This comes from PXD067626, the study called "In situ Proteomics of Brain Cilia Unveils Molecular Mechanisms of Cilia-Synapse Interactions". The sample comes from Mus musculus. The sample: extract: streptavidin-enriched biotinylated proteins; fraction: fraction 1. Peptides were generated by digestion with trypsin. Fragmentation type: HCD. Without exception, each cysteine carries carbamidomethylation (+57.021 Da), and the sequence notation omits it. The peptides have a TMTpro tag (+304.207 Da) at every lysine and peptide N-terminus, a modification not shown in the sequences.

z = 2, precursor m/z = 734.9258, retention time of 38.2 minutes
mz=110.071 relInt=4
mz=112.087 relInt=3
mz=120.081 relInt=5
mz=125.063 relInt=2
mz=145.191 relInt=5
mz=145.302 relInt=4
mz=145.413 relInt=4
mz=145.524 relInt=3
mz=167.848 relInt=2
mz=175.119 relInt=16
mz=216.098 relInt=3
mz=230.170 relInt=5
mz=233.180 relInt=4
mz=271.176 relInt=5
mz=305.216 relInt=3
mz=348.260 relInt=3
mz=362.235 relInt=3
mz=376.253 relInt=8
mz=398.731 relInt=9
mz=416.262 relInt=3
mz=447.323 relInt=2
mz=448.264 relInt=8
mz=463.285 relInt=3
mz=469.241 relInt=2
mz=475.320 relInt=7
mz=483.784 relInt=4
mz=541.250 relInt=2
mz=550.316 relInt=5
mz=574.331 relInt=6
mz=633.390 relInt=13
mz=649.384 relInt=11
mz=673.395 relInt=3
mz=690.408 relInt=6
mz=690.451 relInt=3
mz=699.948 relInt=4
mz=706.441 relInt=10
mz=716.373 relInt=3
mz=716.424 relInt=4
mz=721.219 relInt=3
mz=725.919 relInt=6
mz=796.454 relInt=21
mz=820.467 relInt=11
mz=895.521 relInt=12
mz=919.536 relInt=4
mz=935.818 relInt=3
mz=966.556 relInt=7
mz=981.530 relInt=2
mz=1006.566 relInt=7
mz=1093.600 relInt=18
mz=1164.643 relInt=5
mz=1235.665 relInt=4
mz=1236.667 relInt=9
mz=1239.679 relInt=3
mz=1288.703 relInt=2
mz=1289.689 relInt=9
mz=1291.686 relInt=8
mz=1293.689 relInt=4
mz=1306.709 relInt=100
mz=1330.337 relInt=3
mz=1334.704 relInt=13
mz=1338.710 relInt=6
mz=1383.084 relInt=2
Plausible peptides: {"ASSVFVASQLR": "99%"}
PTMs: only the fixed ones; Molecular formula: C59[13C]7H110N16[15N]2O19; Matched intensity: 35%; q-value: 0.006; Protein match: Propionyl-CoA carboxylase alpha chain, mitochondrial (Pcca, Q91ZA3); Protein positions: 525-535; Specificity: one end was not made by the enzyme; Order not shown by the fragments: Q9-L10
Labelled peaks: 796.454 -> b5 | 1093.600 -> y10 | 175.119 -> y1 | 895.521 -> b6 | 820.467 -> y7 | 649.384 -> b4 | 376.253 -> b1 | 1006.566 -> y9 | 966.556 -> b7 | 574.331 -> y5 | 725.919 -> p-H2O 2+ | 271.176 -> y2-NH3 | 120.081 -> F immonium | 550.316 -> b3 | 919.536 -> y8 | 673.395 -> y6 | 112.087 -> R-NH3 immonium | 305.216 -> whole tag | 463.285 -> b2 | 416.262 -> y3 | 348.260 -> a1